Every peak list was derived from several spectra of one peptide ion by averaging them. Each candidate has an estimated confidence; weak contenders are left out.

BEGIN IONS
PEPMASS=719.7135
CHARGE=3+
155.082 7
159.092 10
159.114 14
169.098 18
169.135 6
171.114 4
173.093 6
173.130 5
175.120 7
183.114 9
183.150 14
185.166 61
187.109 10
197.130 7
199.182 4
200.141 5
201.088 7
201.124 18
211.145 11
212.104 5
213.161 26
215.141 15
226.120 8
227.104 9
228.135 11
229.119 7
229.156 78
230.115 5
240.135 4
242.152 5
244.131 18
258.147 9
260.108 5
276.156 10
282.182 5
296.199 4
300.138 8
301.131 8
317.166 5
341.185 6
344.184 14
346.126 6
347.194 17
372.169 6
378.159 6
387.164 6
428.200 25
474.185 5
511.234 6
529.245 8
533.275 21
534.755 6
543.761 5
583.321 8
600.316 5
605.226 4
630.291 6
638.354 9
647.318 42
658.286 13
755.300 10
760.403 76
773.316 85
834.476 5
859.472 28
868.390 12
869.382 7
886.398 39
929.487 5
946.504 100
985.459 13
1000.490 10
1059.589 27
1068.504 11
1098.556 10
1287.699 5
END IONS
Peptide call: LVPAMQTEDIISVINWAEK (very high, 99%)
Molecular formula: C97H157N23O30S; Backbone bonds with an ion: 10 of 18; Residues whose order the peaks leave open: L1-V2, P3-E8, D9-I10, E18-K19
Labelled peaks: 159.092 (immonium W), 159.114 (int(SV-CO)), 169.098 (int(PA)), 169.135 (int(VP-CO)), 173.093 (int(AE-CO)), 173.130 (int(IS-CO)), 183.114 (int(IS-H2O)), 185.166 (a2), 187.109 (int(SV)), 197.130 (int(VP)), 200.141 (int(IN-CO)), 201.088 (int(AE)), 201.124 (int(IS)), 212.104 (int(QT-H2O)), 213.161 (b2), 228.135 (int(IN)), 229.119 (int(DI)), 230.115 (int(QT)), 258.147 (y2-H2O), 260.108 (int(MQ)), 276.156 (y2), 300.138 (int(PAM)), 301.131 (int(NW)), 346.126 (int(TED)), 347.194 (y3), 372.169 (int(NWA)), 387.164 (int(WAE)), 428.200 (int(PAMQ)), 474.185 (int(QTED)), 529.245 (int(PAMQT)), 533.275 (y4), 630.291 (y5-NH3), 647.318 (y5), 658.286 (int(PAMQTE)), 760.403 (y6), 859.472 (y7), 946.504 (y8), 1059.589 (y9), 1098.556 (b10), 1287.699 (y11)

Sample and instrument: Organism(s): Escherichia coli. Ions fragmented via HCD.